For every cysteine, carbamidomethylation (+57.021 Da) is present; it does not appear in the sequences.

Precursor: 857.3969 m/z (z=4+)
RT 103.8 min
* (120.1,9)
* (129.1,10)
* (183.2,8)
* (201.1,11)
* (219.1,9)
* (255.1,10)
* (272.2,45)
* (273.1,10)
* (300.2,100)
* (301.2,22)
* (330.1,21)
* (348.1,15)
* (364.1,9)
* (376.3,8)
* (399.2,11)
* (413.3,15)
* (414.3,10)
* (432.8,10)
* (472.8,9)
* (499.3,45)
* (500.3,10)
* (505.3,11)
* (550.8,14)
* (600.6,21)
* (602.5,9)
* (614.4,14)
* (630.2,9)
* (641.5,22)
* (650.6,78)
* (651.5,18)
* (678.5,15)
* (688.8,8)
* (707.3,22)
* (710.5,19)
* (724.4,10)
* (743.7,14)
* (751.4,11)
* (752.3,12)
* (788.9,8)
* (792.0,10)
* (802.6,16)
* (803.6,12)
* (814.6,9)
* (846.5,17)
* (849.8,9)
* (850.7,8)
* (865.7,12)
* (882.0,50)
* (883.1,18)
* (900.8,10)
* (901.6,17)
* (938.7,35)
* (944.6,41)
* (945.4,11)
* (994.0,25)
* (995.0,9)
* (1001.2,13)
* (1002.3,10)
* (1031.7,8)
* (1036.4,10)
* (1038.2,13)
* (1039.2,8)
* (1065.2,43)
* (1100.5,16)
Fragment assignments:
y4	499.3
y5	614.4
y6	751.4
y7++	432.8
y13++	792.0
y16++	944.6
y16+++	630.2
y17++	1001.2
y19++	1065.2
y20+++	743.7
b7	752.3
b10	1100.5
b10++	550.8
b11++	600.6
b13++	678.5
b17++	849.8
b26+++	938.7
y7-H2O	846.5
y12++ or y19+++	710.5
y18++ or b29-H2O+++	1036.4
immonium F	120.1
y4 13C	500.3
Possible peptides:
  DAHPM[+15.9949]AIMCGVVGALSAFYHDSTDIHDPVQR | probable, 85%
  DAHPMAIM[+15.9949]CGVVGALSAFYHDSTDIHDPVQR | outside chance, 10%
Mods: oxidation on M5 | Theoretical neutral mass: 3425.5591 Da | Precursor error: -0.2 ppm | Explained intensity: 35% | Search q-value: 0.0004 | Measured neutral mass: 3425.558 Da | Order not shown by the fragments: D1-I7, M8-G10, S16-A17, Y19-D24, P28-R31

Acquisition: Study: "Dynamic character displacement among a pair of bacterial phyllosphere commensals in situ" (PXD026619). Species listed for the study: Rhizobium sp. Leaf68 and Sphingomonas sp. Leaf257. The proteins were cleaved with trypsin. The instrument was Orbitrap Fusion, and the fragmentation method was HCD. Fragments were measured at unit resolution, so match them within 0.5 m/z.